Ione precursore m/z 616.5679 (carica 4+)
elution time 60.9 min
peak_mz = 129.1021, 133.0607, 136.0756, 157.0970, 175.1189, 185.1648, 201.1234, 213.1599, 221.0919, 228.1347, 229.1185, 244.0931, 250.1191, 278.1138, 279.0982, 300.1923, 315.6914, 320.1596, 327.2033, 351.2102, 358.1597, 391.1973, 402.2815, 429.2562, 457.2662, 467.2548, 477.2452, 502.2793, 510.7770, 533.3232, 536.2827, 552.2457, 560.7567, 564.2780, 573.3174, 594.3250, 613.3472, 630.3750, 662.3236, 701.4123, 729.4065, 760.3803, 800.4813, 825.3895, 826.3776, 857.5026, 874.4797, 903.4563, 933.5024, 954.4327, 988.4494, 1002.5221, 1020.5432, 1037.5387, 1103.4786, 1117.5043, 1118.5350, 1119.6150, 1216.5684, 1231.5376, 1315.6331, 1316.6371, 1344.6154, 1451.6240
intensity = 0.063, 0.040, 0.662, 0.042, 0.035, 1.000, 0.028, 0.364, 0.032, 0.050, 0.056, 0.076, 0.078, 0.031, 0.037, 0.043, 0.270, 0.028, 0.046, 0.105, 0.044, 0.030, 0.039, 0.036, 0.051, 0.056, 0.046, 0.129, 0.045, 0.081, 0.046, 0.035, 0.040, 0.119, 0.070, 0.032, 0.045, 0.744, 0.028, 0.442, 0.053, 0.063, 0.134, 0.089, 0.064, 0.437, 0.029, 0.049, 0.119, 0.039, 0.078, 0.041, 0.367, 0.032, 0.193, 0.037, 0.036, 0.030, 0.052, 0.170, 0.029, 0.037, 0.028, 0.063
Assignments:
402.2815,y3
533.3232,y4
630.3750,y5
315.6914,y5(2+)
701.4123,y6
351.2102,y6(2+)
800.4813,y7
857.5026,y8
429.2562,y8(2+)
213.1599,b2
327.2033,b3
874.4797,b7
1037.5387,b8
1315.6331,b10
129.1021,y1-H2O
613.3472,y5-NH3
185.1648,a2
157.0970,GV internal
221.0919,YG internal
228.1347,IN internal
244.0931,DQ internal
250.1191,NY-CO internal
278.1138,NY internal
279.0982,DY internal
320.1596,YGV internal
391.1973,INY internal
136.0756,immonium Y
1316.6371,b10+i
Proposed sequence: VINYLRDYYDQYGVAPMVRK
Certainty: 99%
Formula: C113H171N29O31S; Calculated mass: 2462.2417 Da; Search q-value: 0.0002; Residues the ladder does not order: V1-I2, Y4-D7, Y9-D10, Q11-Y12, V18-K20

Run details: Enzyme: trypsin. Mass spectrometer Orbitrap Exploris 480, fragmentation HCD.